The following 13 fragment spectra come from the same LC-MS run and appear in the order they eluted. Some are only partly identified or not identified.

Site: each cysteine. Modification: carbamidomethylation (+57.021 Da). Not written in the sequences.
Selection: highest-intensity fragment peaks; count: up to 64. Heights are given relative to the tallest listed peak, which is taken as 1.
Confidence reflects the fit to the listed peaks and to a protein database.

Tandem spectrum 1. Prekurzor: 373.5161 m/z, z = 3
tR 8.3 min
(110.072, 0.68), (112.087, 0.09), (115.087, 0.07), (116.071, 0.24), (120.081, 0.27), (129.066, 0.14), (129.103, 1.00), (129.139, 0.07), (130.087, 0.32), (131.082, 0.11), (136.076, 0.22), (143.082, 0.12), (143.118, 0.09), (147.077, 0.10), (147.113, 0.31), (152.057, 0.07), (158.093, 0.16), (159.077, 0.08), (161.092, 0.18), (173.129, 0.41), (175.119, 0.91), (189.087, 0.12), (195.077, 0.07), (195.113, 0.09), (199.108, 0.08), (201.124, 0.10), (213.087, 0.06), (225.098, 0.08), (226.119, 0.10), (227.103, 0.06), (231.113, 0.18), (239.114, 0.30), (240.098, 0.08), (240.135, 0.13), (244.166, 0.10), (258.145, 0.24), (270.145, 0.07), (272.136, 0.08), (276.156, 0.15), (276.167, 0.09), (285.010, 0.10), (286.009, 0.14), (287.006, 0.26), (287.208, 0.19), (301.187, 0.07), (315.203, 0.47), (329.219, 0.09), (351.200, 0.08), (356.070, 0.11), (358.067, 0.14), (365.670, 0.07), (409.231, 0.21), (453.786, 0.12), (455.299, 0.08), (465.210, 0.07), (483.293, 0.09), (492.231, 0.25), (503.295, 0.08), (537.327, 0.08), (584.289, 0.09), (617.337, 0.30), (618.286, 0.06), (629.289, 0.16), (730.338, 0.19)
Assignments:
147.113	y1 +K
276.156	y2 +E
492.231	y4 +SE
629.289	y5 +H
730.338	y6 +T
365.670	y6++
189.087	b2 +TS
129.103	y1-H2O
130.087	y1-NH3
258.145	y2-H2O
161.092	a2
110.072	H immonium
Interpretation: TSSLTHSEEK
Match probability: 99%
Formula: C45H75N13O20; Calculated mass: 1117.5251 Da; Precursor error: +1.2 ppm; Matched intensity: 33%; Protein match: Ran-binding protein 3 (Ranbp3, Q9CT10); Protein positions: 56-65; Observed mass: 1117.526 Da; Residues whose order the peaks leave open: T1-S2, S3-L4, S7-E8

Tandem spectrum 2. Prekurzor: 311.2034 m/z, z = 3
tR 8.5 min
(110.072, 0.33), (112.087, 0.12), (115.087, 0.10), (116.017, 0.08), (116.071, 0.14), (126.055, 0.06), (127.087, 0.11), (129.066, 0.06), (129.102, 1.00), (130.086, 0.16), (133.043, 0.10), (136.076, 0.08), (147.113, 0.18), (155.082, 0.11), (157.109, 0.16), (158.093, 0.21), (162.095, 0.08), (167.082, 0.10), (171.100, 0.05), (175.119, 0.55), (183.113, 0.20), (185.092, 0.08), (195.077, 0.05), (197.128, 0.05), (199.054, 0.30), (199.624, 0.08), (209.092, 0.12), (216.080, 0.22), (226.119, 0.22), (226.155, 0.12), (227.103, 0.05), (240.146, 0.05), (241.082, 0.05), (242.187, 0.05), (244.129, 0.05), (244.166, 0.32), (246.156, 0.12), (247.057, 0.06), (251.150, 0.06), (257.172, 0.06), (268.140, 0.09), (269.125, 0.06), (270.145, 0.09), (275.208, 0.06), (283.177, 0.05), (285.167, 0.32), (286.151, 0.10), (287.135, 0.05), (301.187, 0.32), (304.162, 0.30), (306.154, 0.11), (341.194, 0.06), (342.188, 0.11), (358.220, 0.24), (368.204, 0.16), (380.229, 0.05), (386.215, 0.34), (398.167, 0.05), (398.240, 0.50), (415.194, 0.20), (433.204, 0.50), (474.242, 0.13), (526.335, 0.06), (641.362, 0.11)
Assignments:
147.113	y1 +K
275.208	y2 +K
242.187	b2 +KL
129.102	y1-H2O
130.086	y1-NH3
Interpretation: KLQSSLKK
Match probability: 80%
Runners-up: KLSNTLKK (prob. 5%)
Observed mass: 930.588 Da

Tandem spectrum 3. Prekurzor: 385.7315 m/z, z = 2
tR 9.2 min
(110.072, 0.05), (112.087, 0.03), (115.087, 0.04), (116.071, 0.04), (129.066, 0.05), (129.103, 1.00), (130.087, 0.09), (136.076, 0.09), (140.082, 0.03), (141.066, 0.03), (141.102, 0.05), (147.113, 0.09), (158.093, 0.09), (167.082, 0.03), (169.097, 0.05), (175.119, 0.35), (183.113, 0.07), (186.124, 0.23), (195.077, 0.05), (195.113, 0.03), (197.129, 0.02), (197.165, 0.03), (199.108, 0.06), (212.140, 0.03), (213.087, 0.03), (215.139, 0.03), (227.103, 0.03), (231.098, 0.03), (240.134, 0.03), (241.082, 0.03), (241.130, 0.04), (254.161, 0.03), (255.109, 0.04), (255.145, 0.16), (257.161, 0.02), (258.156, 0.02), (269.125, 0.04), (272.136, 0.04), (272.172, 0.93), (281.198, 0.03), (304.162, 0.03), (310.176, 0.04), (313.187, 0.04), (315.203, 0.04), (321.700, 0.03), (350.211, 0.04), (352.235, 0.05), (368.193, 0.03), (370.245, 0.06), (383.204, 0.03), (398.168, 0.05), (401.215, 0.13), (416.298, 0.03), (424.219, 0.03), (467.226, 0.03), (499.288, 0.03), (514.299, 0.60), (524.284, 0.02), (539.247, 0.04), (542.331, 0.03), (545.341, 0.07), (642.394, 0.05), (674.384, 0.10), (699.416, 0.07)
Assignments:
175.119	y1 +R
272.172	y2 +P
401.215	y3 +E
514.299	y4 +L
642.394	y5 +K
321.700	y5++
699.416	y6 +G
350.211	y6++
129.066	b2 +AG
257.161	b3 +K
370.245	b4 +L
499.288	b5 +E
158.093	y1-NH3
254.161	y2-H2O
255.145	y2-NH3
383.204	y3-H2O
313.187	y5-NH3++
240.134	b3-NH3
352.235	b4-H2O
186.124	internal GK
199.108	internal EP-CO
227.103	internal EP
112.087	R-NH3 immonium
Interpretation: AGKLEPR
Match probability: 99%
Formula: C33H59N11O10; Calculated mass: 769.4446 Da; Precursor error: +4.9 ppm; Matched intensity: 53%; Protein match: Myosin-14 (Myh14, Q6URW6); Protein positions: 708-714; Observed mass: 769.448 Da; Residues whose order the peaks leave open: none

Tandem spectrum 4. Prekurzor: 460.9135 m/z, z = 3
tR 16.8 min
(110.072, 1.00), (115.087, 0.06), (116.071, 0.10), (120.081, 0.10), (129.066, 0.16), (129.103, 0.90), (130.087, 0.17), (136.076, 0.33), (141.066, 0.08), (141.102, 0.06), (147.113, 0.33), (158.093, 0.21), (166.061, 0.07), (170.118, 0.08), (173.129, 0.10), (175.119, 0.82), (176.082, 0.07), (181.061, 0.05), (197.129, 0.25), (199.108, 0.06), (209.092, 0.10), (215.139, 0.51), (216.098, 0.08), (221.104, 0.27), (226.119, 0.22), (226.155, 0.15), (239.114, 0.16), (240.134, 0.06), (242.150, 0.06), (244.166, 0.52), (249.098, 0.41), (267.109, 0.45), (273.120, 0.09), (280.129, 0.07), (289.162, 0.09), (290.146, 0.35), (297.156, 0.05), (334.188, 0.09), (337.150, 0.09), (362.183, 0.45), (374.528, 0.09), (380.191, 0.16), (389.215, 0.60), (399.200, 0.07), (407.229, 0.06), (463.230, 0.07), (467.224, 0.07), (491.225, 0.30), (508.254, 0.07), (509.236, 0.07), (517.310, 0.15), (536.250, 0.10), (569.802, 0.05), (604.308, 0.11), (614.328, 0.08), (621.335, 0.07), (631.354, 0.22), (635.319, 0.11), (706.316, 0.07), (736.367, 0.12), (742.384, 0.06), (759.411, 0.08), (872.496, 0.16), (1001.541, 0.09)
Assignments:
175.119	y1 +R
290.146	y2 +D
389.215	y3 +V
517.310	y4 +K
631.354	y5 +N
759.411	y6 +Q
872.496	y7 +L
1001.541	y8 +E
569.802	y9++ +H
380.191	b3 +EIH
509.236	b4 +E
158.093	y1-NH3
273.120	y2-NH3
614.328	y5-NH3
742.384	y6-NH3
362.183	b3-H2O
491.225	b4-H2O
604.308	b5-H2O
215.139	a2
239.114	internal HE-CO
242.150	internal LQ
249.098	internal HE-H2O
267.109	internal HE
508.254	internal HELQ
110.072	H immonium
Interpretation: EIHELQNKVDR
Match probability: 99%
Formula: C58H97N19O20; Calculated mass: 1379.7157 Da; Precursor error: +2.1 ppm; Matched intensity: 55%; Protein match: Afadin (Afdn, Q9QZQ1); Protein positions: 1537-1547; Observed mass: 1379.719 Da; Residues whose order the peaks leave open: E1-I2

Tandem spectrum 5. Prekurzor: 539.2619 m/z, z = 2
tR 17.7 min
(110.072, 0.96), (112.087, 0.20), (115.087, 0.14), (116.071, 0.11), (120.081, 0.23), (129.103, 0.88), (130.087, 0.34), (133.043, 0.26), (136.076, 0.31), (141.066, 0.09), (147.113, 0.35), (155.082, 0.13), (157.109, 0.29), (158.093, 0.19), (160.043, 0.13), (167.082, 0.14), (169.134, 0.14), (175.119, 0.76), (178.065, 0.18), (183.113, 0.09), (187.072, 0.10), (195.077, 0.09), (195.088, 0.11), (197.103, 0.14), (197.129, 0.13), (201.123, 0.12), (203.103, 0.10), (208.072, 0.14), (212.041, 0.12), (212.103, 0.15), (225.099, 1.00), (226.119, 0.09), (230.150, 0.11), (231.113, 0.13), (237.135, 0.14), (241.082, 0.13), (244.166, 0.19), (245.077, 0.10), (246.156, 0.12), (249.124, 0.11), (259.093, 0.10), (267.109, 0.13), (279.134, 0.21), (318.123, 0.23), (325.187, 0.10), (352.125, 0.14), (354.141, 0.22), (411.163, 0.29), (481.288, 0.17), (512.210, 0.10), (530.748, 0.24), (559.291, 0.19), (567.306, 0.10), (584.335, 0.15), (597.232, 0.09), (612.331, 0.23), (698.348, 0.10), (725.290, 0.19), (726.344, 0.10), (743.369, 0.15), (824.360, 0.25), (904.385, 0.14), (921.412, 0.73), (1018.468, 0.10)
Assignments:
175.119	y1 +R
597.232	y4 +MMC
725.290	y5 +Q
824.360	y6 +V
921.412	y7 +P
481.288	b4
612.331	b5 +M
743.369	b6 +M
157.109	y1-H2O
158.093	y1-NH3
318.123	y2-NH3
904.385	y7-NH3
237.135	b2-NH3
726.344	b6-NH3
584.335	a5
530.748	precursor-NH3++
325.187	internal PVQ
112.087	R-NH3 immonium
133.043	C(cam) immonium
Interpretation: RPVQMMCR
Match probability: 99%
Formula: C42H76N16O11S3; Calculated mass: 1076.5042 Da; Precursor error: +4.7 ppm; Matched intensity: 34%; Protein match: Leukocyte elastase inhibitor (Serpinb9, O08797); Protein positions: 193-200; Observed mass: 1076.509 Da; Residues whose order the peaks leave open: none

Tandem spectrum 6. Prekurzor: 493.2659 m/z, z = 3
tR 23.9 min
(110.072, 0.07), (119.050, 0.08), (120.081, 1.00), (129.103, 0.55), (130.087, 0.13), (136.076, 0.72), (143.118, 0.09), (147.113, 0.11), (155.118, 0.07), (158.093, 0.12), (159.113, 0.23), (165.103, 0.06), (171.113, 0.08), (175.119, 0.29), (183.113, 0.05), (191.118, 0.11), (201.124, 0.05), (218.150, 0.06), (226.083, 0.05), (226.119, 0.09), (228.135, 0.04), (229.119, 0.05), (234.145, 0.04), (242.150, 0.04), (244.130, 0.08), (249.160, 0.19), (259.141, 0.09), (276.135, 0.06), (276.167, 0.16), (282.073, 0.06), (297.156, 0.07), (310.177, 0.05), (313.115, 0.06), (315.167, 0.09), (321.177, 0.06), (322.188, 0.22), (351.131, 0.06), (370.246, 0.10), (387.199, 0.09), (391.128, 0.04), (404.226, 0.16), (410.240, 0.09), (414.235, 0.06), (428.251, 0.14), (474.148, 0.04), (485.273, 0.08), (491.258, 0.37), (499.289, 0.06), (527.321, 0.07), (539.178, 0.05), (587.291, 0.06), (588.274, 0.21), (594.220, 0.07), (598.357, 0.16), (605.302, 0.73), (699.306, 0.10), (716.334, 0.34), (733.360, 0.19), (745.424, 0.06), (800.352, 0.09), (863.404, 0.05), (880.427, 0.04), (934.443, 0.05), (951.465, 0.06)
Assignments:
175.119	y1 +R
276.167	y2 +T
404.226	y3 +Q
491.258	y4 +S
605.302	y5 +N
733.360	y6 +Q
880.427	y7 +F
951.465	y8 +A
229.119	b2 +ID
428.251	b4 +KA
527.321	b5 +V
598.357	b6 +A
745.424	b7 +F
158.093	y1-NH3
259.141	y2-NH3
387.199	y3-NH3
587.291	y5-H2O
588.274	y5-NH3
716.334	y6-NH3
863.404	y7-NH3
934.443	y8-NH3
410.240	b4-H2O
201.124	a2
143.118	internal AV-CO
171.113	internal AV
242.150	internal AVA
244.130	internal DK
276.135	internal FQ
315.167	internal DKA
370.246	internal KAVA
414.235	internal DKAV
120.081	F immonium
Interpretation: IDKAVAFQNSQTR
Match probability: 99%
Formula: C63H104N20O21; Calculated mass: 1476.7685 Da; Precursor error: +5.0 ppm; Matched intensity: 58%; Protein match: Cytochrome b-c1 complex subunit 2, mitochondrial (Uqcrc2, Q9DB77); Protein positions: 160-172; Observed mass: 1476.776 Da; Residues whose order the peaks leave open: I1-D2, K3-A4

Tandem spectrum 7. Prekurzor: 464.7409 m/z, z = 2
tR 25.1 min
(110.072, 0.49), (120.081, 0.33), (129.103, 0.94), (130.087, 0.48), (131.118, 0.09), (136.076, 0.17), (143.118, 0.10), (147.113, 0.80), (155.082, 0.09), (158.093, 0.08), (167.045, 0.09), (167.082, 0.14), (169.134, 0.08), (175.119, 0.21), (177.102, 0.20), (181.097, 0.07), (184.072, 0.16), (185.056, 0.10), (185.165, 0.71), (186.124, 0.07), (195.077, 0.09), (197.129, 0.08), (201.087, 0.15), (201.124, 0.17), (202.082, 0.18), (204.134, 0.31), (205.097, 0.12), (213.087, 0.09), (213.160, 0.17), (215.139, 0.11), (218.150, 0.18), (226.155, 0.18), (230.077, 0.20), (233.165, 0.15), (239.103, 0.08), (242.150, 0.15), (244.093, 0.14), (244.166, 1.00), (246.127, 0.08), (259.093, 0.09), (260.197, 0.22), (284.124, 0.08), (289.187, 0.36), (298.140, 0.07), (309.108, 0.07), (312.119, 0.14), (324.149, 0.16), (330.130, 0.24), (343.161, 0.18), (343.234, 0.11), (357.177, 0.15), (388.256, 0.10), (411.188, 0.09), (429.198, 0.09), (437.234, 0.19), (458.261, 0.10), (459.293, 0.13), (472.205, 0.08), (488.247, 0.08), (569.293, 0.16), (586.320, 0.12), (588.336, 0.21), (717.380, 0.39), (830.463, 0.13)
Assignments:
147.113	y1 +K
244.166	y2 +P
343.234	y3 +V
458.261	y4 +D
586.320	y5 +Q
230.077	b2 +ND
343.161	b3 +L
129.103	y1-H2O
130.087	y1-NH3
226.155	y2-H2O
569.293	y5-NH3
202.082	a2
357.177	internal DLQ
472.205	internal DLQD
Interpretation: NDLQDVPK
Match probability: 99%
Formula: C39H65N11O15; Calculated mass: 927.4662 Da; Precursor error: +1.2 ppm; Matched intensity: 37%; Protein match: Spartin (Spart, Q8R1X6); Protein positions: 105-112; Observed mass: 927.467 Da; Residues whose order the peaks leave open: N1-D2
Probably co-isolated: VLEEAVAAK (2+), giving b2 213.160, y2 218.150, y3 289.187, y4 388.256, y5 459.293, y6 588.336, y7 717.380, y8 830.463

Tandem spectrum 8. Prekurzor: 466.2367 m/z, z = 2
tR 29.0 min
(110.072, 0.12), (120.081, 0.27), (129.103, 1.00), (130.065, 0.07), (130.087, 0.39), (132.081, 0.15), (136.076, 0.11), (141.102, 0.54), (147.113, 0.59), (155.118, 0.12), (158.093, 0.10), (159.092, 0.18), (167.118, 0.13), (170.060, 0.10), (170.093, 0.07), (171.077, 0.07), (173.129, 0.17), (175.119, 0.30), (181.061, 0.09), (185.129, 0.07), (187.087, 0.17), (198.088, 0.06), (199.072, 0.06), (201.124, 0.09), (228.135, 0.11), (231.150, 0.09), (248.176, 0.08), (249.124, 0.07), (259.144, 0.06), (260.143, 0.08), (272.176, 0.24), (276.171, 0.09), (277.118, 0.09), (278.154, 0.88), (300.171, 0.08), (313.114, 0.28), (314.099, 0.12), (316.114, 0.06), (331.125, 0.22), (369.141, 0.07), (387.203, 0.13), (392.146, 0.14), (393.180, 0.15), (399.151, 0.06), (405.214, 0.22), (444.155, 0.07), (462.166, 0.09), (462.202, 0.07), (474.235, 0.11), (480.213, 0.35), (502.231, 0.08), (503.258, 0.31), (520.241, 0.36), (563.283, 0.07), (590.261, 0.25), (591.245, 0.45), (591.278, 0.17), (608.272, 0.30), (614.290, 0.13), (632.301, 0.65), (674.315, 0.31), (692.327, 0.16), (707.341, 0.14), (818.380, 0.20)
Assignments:
175.119	y1 +R
503.258	y4 +AQE
632.301	y5 +E
818.380	y6 +W
300.171	b2 +LW
158.093	y1-NH3
614.290	y5-H2O
272.176	a2
159.092	W immonium
Interpretation: LWEAQER
Match probability: 90%
Formula: C41H62N12O13; Calculated mass: 930.4559 Da; Precursor error: +3.1 ppm; Matched intensity: 17%; Protein match: Serine/threonine-protein kinase MRCK gamma (Cdc42bpg, Q80UW5); Protein positions: 527-533; Observed mass: 930.459 Da; Residues whose order the peaks leave open: A4-E6

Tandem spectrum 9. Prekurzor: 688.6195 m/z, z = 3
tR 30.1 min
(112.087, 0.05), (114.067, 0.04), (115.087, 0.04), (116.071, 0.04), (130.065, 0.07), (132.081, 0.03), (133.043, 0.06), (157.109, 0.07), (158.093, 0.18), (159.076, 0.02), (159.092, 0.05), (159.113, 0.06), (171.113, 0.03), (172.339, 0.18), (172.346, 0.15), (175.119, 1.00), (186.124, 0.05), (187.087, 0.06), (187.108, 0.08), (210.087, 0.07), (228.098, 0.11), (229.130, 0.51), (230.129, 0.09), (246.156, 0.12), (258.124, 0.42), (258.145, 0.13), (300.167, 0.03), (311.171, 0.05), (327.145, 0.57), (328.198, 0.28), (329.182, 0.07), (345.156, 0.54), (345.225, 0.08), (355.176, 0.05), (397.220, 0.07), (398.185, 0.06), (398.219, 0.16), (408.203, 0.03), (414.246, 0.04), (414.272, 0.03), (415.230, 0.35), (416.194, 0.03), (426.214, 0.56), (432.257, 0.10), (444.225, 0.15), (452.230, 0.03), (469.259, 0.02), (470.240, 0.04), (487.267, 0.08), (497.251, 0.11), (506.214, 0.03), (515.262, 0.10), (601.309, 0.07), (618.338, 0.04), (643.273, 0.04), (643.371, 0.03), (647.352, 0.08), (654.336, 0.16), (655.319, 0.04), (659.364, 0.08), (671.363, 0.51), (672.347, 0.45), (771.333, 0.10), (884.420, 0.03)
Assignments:
175.119	y1 +R
506.214	y4 +NCG
643.273	y5 +H
771.333	y7 +GA
884.420	y8 +I
159.076	b2 +TG
157.109	y1-H2O
158.093	y1-NH3
112.087	R-NH3 immonium
133.043	C(cam) immonium
Interpretation: TGCTDINECEIGAHNCGR
Match probability: 90%
Formula: C78H126N28O32S3; Calculated mass: 2062.8255 Da; Precursor error: +5.4 ppm; Matched intensity: 18%; Protein match: Fibrillin-1 (Fbn1, Q61554); Protein positions: 1320-1337; Observed mass: 2062.837 Da; Residues whose order the peaks leave open: T1-G2, C3-E10, G12-A13, N15-G17

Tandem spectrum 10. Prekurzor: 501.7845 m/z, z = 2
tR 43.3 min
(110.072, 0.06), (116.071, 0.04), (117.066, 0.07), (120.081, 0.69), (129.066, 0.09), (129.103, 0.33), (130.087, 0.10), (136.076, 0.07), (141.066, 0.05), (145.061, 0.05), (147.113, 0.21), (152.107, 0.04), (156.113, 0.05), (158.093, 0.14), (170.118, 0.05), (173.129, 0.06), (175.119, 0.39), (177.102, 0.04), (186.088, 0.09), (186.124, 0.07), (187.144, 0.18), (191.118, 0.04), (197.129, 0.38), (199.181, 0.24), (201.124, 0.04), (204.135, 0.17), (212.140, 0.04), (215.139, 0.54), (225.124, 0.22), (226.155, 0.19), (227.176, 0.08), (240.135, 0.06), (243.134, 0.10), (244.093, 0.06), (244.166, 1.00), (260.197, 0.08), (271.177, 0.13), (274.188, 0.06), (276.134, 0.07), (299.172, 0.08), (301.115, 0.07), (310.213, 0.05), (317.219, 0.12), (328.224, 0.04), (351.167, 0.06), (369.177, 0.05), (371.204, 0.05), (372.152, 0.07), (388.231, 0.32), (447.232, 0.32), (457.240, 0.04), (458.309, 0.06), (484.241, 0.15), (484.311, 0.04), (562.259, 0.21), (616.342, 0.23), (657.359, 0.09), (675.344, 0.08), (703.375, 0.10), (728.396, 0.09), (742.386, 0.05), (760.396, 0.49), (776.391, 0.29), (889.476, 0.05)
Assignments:
175.119	y1 +R
447.232	y5
562.259	y6 +D
675.344	y7 +I
776.391	y8 +T
889.476	y9 +L
227.176	b2 +IL
328.224	b3 +T
158.093	y1-NH3
310.213	b3-H2O
199.181	a2
Interpretation: ILTIDGGGTR
Match probability: 99%
Formula: C42H75N13O15; Calculated mass: 1001.5506 Da; Precursor error: +3.9 ppm; Matched intensity: 20%; Protein match: Calcium-independent phospholipase A2-gamma (Pnpla8, Q8K1N1); Protein positions: 438-447; Observed mass: 1001.554 Da; Residues whose order the peaks leave open: G6-T9

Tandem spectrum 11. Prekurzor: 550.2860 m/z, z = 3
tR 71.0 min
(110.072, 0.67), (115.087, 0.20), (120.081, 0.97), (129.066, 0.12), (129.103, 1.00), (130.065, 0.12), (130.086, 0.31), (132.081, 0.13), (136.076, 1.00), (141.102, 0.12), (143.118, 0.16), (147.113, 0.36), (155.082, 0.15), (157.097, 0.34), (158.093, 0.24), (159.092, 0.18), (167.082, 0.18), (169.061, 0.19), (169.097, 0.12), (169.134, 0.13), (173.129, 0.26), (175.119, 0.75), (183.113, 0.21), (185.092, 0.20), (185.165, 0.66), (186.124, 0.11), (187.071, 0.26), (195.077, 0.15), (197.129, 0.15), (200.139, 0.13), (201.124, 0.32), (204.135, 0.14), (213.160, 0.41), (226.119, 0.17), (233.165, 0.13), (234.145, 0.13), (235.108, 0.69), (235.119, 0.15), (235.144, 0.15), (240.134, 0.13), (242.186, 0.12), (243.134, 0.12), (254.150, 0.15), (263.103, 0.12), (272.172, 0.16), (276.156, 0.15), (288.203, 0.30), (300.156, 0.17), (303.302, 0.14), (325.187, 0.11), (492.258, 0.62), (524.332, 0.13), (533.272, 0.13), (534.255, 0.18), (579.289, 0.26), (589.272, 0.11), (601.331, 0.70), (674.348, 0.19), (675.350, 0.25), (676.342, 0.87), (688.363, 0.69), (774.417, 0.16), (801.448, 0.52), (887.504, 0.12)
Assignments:
175.119	y1 +R
492.258	y4 +PYG
579.289	y5 +S
676.342	y6 +P
242.186	b2 +KL
158.093	y1-NH3
233.165	b4-H2O++
136.076	Y immonium
Interpretation: KLQLEETMPSPYGR
Match probability: 90%
Formula: C72H117N19O23S; Calculated mass: 1647.8290 Da; Precursor error: +4.3 ppm; Matched intensity: 22%; Protein match: DNA topoisomerase 2-beta (Top2b, Q64511); Protein positions: 1215-1228; Observed mass: 1647.836 Da; Residues whose order the peaks leave open: K1-L2, Q3-M8, P11-G13

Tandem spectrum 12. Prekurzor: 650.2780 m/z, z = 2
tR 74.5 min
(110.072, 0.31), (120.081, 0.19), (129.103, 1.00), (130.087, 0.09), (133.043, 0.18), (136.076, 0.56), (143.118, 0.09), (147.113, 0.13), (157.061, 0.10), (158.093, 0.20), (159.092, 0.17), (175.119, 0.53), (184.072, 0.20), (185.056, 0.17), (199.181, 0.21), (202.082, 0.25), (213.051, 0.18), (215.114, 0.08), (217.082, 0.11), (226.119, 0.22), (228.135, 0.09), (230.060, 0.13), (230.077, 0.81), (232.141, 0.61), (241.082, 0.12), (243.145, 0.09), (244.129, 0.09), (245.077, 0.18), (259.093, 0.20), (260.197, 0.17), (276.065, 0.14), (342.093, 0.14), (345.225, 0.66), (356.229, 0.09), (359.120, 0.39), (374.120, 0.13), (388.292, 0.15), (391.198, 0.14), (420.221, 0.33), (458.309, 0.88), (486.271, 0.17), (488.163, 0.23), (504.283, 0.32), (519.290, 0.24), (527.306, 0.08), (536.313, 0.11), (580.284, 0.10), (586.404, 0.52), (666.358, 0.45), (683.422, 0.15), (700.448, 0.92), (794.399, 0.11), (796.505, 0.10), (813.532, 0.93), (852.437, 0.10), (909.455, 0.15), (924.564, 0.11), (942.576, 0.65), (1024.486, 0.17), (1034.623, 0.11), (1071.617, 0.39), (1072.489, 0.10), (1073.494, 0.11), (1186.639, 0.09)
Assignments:
175.119	y1 +R
420.221	y4 +GTS
519.290	y5 +V
666.358	y6 +F
852.437	y7 +W
909.455	y8 +G
1024.486	y9 +D
276.065	b2 +CD
158.093	y1-NH3
133.043	a1
120.081	F immonium
159.092	W immonium
Interpretation: CDDGWFVGTSR
Match probability: 99%
Formula: C55H78N16O19S; Calculated mass: 1298.5350 Da; Precursor error: +5.0 ppm; Matched intensity: 17%; Observed mass: 1298.541 Da; Residues whose order the peaks leave open: C1-D2, G8-S10

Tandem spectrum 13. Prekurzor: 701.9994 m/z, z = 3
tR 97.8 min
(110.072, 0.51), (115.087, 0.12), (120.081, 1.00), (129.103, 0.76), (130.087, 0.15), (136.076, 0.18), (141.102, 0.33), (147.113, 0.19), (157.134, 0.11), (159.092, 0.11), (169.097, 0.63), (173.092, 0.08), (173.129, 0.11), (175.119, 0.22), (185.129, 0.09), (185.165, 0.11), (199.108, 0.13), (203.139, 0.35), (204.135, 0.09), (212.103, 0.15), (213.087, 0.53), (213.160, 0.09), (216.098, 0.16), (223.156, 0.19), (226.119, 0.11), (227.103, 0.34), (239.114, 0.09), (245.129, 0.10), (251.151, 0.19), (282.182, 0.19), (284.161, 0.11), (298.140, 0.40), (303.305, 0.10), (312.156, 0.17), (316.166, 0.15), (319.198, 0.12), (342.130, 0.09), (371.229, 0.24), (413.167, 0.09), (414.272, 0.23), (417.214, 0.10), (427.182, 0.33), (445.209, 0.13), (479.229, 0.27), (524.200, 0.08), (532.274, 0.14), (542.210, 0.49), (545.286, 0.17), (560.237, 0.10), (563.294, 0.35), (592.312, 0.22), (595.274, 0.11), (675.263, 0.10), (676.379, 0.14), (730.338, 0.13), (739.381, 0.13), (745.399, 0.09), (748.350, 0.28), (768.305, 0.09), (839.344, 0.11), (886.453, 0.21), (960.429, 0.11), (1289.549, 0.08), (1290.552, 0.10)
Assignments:
203.139	y2 +LA
371.229	y4 +PA
173.092	b3++ +TDK
748.350	b8
960.429	b10 +PD
1289.549	b13 +VDD
185.129	y2-H2O
730.338	b8-H2O
120.081	F immonium
1290.552	b13 isotope
Interpretation: TDKSSASAPDVDDPEAFPALA
Match probability: 90%
Formula: C90H138N22O36; Calculated mass: 2102.9644 Da; Precursor error: +5.7 ppm; Matched intensity: 19%; Protein match: SERPINE1 mRNA-binding protein 1 (Serbp1, Q9CY58); Protein positions: 387-407; Observed mass: 2102.976 Da; Residues whose order the peaks leave open: T1-K3, S4-A8, P9-D10, V11-D13, P14-F17, P18-A19, L20-A21

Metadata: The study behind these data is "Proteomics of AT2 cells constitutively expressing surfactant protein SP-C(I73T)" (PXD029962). This sample is of Mus musculus origin. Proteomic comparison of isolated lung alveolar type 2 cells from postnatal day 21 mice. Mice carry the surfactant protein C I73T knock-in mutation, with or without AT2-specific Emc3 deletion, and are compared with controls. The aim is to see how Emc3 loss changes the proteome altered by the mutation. The sample: strain: C57BL/6J; material: isolated lung alveolar type 2 cells; genotype: Sftpc I73T knock-in (I73T/CreERT). The peptides result from digestion with trypsin. Fragmentation by HCD; spectra measured on Q Exactive HF.